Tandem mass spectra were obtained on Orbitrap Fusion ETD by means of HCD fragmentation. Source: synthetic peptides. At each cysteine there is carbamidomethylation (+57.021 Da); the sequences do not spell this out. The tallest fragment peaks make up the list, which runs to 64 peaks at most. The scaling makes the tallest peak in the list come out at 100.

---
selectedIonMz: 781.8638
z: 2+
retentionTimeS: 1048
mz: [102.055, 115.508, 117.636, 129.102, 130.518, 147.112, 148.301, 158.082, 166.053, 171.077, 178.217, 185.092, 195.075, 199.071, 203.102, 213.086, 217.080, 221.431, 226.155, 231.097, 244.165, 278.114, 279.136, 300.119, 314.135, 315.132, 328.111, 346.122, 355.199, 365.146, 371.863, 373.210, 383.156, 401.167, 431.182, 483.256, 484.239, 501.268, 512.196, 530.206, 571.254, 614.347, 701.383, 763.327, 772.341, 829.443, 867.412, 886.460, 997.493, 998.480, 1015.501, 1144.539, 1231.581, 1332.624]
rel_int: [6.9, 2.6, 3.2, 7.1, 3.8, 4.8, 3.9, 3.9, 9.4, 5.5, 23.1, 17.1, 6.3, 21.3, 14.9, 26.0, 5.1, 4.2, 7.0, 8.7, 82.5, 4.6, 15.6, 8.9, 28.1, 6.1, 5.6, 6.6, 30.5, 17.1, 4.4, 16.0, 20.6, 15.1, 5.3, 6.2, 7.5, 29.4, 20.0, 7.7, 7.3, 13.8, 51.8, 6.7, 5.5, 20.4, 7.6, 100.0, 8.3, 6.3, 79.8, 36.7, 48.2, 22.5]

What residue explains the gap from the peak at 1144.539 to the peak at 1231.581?
The interval measures 87.042 and matches serine (S), residue mass 87.032.

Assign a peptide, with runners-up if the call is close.
ETTSEEGQSIQEPK
Reliability: 0.99

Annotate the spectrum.
| m/z | ion |
|---|---|
| 102.06 | a1 |
| 129.10 | y1-18 |
| 147.11 | y1 |
| 199.07 | internal-SE-18 |
| 203.10 | a2 |
| 213.09 | b2-18 |
| 217.08 | internal-SE |
| 226.16 | y2-18 |
| 231.10 | b2 |
| 244.17 | y2 |
| 314.14 | b3-18 |
| 315.13 | internal-EGQ |
| 328.11 | internal-SEE-18 |
| 346.12 | internal-SEE |
| 355.20 | y3-18 |
| 373.21 | y3 |
| 401.17 | b4-18 |
| 483.26 | y4-18 |
| 484.24 | y4-17 |
| 501.27 | y4 |
| 530.21 | b5-18 |
| 614.35 | y5 |
| 701.38 | y6 |
| 829.44 | y7 |
| 886.46 | y8 |
| 997.49 | y9-18 |
| 998.48 | y9-17 |
| 1015.50 | y9 |
| 1144.54 | y10 |
| 1231.58 | y11 |
| 1332.62 | y12 |